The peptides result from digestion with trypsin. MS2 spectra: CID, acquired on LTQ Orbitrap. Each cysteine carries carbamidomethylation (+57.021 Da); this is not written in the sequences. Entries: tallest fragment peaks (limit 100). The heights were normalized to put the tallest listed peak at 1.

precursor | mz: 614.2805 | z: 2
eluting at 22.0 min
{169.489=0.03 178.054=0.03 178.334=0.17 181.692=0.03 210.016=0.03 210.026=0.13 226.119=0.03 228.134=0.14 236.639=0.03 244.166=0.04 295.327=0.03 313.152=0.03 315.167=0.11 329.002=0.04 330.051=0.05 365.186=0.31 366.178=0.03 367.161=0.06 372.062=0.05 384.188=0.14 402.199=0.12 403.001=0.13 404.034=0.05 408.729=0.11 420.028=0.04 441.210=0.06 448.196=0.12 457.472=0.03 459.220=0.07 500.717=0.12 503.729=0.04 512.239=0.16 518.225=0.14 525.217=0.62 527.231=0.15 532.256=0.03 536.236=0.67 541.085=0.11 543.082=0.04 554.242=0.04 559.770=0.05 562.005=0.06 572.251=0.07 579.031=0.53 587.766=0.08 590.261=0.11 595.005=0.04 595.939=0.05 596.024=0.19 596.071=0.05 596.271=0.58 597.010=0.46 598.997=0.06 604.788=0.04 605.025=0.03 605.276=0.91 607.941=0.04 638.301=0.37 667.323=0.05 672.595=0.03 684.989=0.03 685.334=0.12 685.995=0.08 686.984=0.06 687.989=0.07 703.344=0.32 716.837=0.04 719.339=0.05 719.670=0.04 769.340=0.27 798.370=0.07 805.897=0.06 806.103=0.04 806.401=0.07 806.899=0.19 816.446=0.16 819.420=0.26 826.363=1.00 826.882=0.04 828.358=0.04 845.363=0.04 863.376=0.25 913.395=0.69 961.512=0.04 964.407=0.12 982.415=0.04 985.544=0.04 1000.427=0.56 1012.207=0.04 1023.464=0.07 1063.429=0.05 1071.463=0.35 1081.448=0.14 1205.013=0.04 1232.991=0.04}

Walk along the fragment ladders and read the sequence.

The neutral mass is 1226.546 Da for the 2+ precursor at m/z 614.2805.

Start at 19.018 (water plus a proton) and follow the y series from the C-terminus:
y(n) 365.186: +346.168 = a gap, not read here
y(n) 525.217: +160.031 = C(+57.02)
y(n) 638.301: +113.084 = L/I
y(n) 769.340: +131.039 = M
y(n) 826.363: +57.023 = G
y(n) 913.395: +87.032 = S
y(n) 1000.427: +87.032 = S
y(n) 1071.463: +71.036 = A
Gap from the last y ion to MH+: 156.09 = possibly R, or G + V

b ions in order from the N-terminus, measured from a proton (1.007):
b(n) 228.134: +227.127 = possibly A + R, or L/I + N, or Q + V
b(n) 315.167: +87.033 = S
b(n) 402.199: +87.032 = S
b(n) 459.220: +57.021 = G
b(n) 590.261: +131.041 = M
b(n) 703.344: +113.083 = L/I
b(n) 863.376: +160.032 = C(+57.02)
b(n) 1081.448: +218.072 = possibly A + M(+15.99), or M + S
Subtracting water and the last b ion from MH+: 128.10 = K

These steps get as far as <156.09>ASSGMLC<218.072>K, leaving the gaps open. L stands for leucine or isoleucine, which have the same mass.

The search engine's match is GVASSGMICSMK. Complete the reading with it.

156.09 = GV (calculated 156.090)
218.072 = SM (calculated 218.073)
Total: 1226.546 Da calculated, 1226.546 Da from the precursor.

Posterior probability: 99%
Explained peaks:
228.134 b3
315.167 b4
365.186 y3
384.188 b5-H2O
402.199 b5
441.210 b6-H2O
448.196 y8-H2O^2+
459.220 b6
500.717 y9^2+
525.217 y4
527.231 y10-H2O^2+
536.236 y10^2+
572.251 b7-H2O
590.261 b7
605.276 p-H2O^2+
638.301 y5
685.334 b8-H2O
703.344 b8
769.340 y6
826.363 y7
845.363 b9-H2O
863.376 b9
913.395 y8
982.415 y9-H2O
1000.427 y9
1063.429 b11-H2O
1071.463 y10
1081.448 b11